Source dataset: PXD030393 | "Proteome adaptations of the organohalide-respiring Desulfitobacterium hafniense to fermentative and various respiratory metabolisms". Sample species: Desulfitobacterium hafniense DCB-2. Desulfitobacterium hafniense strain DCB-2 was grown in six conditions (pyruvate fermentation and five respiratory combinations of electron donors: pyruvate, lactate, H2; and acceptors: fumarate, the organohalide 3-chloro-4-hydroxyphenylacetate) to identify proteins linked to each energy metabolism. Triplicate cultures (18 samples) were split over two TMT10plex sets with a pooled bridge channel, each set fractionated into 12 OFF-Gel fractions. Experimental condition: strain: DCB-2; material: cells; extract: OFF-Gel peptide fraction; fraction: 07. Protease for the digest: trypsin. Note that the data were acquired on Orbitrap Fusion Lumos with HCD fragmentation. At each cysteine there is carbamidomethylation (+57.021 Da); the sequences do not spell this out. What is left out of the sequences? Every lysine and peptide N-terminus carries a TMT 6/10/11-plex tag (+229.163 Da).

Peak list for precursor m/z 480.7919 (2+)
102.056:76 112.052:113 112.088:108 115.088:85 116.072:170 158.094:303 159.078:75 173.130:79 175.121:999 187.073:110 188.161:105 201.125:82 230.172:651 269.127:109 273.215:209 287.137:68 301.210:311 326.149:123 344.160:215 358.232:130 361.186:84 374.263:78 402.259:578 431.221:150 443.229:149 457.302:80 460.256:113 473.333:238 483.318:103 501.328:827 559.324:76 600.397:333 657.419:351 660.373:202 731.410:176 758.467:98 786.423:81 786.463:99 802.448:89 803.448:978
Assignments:
102.056 → immonium E
112.088 → immonium R-NH3
158.094 → y1-NH3+
159.078 → int. GE-CO
173.130 → int. TV-CO
175.121 → y1+
187.073 → int. GE
201.125 → int. TV
230.172 → whole tag
273.215 → a1+
287.137 → y2-NH3+
301.210 → b1+
344.160 → y3-NH3+
361.186 → y3+
374.263 → a2+
402.259 → b2+
443.229 → y4-NH3+
460.256 → y4+
473.333 → a3+
483.318 → b3-H2O+
501.328 → b3+
559.324 → y5+
600.397 → b4+
657.419 → b5+
660.373 → y6+
758.467 → a6+
786.463 → b6+
Rank 1: ATVVGER, 99%
Modifications: only the fixed ones | Calculated monoisotopic mass: 959.5603 Da | Explained intensity: 73% | Protein's organism: Desulfitobacterium hafniense | Precursor neutral mass: 959.569 Da | Cleavage: one end was not made by the enzyme | Residues whose order the peaks leave open: none